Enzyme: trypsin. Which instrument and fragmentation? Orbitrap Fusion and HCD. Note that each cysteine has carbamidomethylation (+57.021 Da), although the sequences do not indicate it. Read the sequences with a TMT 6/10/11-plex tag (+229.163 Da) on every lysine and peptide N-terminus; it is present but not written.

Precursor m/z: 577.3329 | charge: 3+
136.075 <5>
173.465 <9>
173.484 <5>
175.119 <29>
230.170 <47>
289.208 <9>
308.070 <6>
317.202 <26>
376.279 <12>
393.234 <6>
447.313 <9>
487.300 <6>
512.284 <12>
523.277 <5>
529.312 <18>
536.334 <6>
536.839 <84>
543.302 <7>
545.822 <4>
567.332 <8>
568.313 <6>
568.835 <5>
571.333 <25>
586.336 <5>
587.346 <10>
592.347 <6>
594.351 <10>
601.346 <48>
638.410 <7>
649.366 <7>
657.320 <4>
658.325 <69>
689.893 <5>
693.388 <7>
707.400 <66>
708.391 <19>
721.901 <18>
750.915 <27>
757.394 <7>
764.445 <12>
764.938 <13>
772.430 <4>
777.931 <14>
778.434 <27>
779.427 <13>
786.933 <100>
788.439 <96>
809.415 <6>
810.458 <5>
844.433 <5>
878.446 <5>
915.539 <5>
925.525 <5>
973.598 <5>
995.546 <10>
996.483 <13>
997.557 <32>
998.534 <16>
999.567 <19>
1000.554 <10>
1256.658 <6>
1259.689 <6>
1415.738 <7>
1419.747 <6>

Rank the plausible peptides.
- SPEDVSKPSGLR - very strong, 99%

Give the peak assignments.
y1 (175.119), cleaved tag (230.170), a1 (289.208), b1 (317.202), y7²⁺ (487.300), y5-NH3 (512.284), y5 (529.312), y8²⁺ (536.839), b3 (543.302), p-H2O³⁺ (571.333), b7-H2O²⁺ (592.347), y9²⁺ (594.351), b7²⁺ (601.346), b4 (658.325), b9²⁺ (693.388), y11²⁺ (707.400), b10²⁺ (721.901), b5 (757.394), b11²⁺ (778.434), b6 (844.433), y7 (973.598)

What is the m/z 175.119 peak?
The signal at m/z 175.119 is annotated y1: the last residue (R), charge 1+.

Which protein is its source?
Dynamin-related GTPase (CHLRE_02g079550v5, A0A2K3E0G2), residues 353 to 364.